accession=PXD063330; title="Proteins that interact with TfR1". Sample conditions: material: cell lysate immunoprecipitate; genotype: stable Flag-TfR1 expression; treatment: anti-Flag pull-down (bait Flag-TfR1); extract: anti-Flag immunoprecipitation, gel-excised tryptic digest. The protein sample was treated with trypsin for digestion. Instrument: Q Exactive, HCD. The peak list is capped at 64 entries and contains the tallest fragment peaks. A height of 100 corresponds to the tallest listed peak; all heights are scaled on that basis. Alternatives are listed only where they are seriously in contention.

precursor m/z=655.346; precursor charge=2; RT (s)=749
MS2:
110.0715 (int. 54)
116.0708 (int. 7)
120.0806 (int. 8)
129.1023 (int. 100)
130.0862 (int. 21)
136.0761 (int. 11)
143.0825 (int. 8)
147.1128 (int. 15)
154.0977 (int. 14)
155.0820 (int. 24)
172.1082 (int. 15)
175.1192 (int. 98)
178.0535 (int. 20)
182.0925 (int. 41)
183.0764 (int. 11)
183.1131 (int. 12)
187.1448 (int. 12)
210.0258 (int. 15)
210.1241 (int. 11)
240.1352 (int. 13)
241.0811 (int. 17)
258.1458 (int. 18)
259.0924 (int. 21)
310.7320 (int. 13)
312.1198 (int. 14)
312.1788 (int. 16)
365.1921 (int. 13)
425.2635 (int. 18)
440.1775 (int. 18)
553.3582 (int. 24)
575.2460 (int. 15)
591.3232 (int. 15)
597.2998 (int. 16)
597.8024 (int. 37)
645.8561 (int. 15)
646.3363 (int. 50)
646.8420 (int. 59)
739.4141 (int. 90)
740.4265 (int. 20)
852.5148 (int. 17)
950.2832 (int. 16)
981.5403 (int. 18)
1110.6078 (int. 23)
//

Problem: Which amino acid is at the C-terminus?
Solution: Residue: arginine (R).

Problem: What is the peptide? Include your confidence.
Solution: QAEEIGEKLHR
Confidence in the match: very high

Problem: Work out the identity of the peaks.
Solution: 175.1192 [y(1) +R], 312.1788 [y(2) +H], 425.2635 [y(3) +L], 553.3582 [y(4) +K], 739.4141 [y(6) +GE], 852.5148 [y(7) +I], 981.5403 [y(8) +E], 1110.6078 [y(9) +E], 591.3232 [y(10)²⁺ +A], 182.0925 [b(2)-H2O], 183.0764 [b(2)-NH3], 312.1198 [b(3)-NH3], 440.1775 [b(4)-H2O], 172.1082 [a(2)], 646.3363 [parent-H2O²⁺], 646.8420 [parent-NH3²⁺], 240.1352 [int EK-H2O], 241.0811 [int EE-H2O], 258.1458 [int EK], 259.0924 [int EE], 110.0715 [immonium H]